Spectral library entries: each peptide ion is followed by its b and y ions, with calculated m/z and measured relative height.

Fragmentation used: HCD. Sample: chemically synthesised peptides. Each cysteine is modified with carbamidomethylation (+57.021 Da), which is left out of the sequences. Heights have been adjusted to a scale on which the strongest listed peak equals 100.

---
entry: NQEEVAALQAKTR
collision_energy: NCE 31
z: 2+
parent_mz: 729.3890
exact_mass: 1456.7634
peak_mz: [175.119, 243.109, 372.151, 501.194, 603.357, 716.441, 742.337, 787.478, 858.516, 957.584, 1086.627, 1215.669]
height: [16, 54, 26, 32, 24, 27, 17, 52, 100, 49, 64, 68]
ion: ["y1", "b2", "b3", "b4", "y5", "y6", "b7", "y7", "y8", "y9", "y10", "y11"]

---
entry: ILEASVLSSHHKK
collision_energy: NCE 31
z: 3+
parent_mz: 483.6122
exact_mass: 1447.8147
peak_mz: [147.113, 227.175, 275.208, 356.218, 362.198, 412.267, 418.741, 468.275, 511.791, 547.309, 549.326, 611.831, 636.358, 668.373, 723.390, 836.474, 935.542, 1022.574, 1093.611]
height: [12, 26, 7, 2, 3, 8, 7, 6, 63, 36, 3, 100, 7, 63, 25, 19, 5, 4, 2]
ion: ["y1", "b2", "y2", "b3", "y6^2", "y3", "y7^2", "y8^2", "y9^2", "y10^2", "y4", "y11^2", "y5", "y12^2", "y6", "y7", "y8", "y9", "y10"]

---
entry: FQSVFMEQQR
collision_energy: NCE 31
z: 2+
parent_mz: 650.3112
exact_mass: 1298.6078
peak_mz: [175.119, 276.134, 303.178, 346.163, 363.166, 431.236, 462.235, 560.279, 691.319, 838.388, 937.456, 1024.488]
height: [21, 100, 9, 25, 30, 23, 1, 25, 23, 32, 8, 21]
ion: ["y1", "b2", "y2", "y5^2", "b3", "y3", "b4", "y4", "y5", "y6", "y7", "y8"]

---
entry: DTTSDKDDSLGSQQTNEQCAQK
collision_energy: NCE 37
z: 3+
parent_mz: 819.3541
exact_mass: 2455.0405
peak_mz: [147.113, 217.082, 275.171, 318.130, 346.208, 405.162, 483.188, 506.239, 520.189, 634.298, 763.340, 877.383, 965.369, 978.431, 1078.453, 1091.445, 1106.490, 1135.475, 1222.507, 1234.548, 1350.566, 1378.602]
height: [54, 40, 37, 6, 59, 7, 3, 100, 11, 45, 54, 54, 41, 62, 12, 4, 16, 7, 5, 2, 4, 4]
ion: ["y1", "b2", "y2", "b3", "y3", "b4", "b9^2", "y4", "b5", "y5", "y6", "y7", "b9", "y8", "b10", "b20^2", "y9", "b11", "b12", "y10", "b13", "y12"]

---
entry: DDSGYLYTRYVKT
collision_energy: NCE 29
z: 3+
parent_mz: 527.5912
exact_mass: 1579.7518
peak_mz: [120.066, 231.061, 248.160, 318.093, 375.115, 384.224, 465.756, 522.298, 603.830, 632.340, 675.856, 733.370, 767.441, 930.504, 1043.588]
height: [29, 100, 33, 7, 4, 4, 25, 56, 36, 57, 96, 9, 17, 33, 12]
ion: ["y1", "b2", "y2", "b3", "b4", "y6^2", "y7^2", "y8^2", "y9^2", "y10^2", "y11^2", "y12^2", "y6", "y7", "y8"]

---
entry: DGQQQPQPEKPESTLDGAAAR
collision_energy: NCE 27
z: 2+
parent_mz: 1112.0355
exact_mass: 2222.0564
peak_mz: [175.119, 301.114, 317.193, 429.173, 445.252, 557.231, 721.368, 782.343, 833.923, 861.442, 897.953, 953.943, 1008.438, 1054.522, 1087.538, 1215.633, 1441.728, 1666.839, 1778.819]
height: [11, 13, 9, 24, 100, 44, 11, 32, 59, 12, 11, 10, 11, 80, 76, 23, 55, 56, 25]
ion: ["y1", "b3", "y3", "b4", "y5", "b5", "y14^2", "b7", "y16^2", "y9", "y17^2", "b18^2", "b9", "y20^2", "y11", "y12", "y14", "y16", "b16"]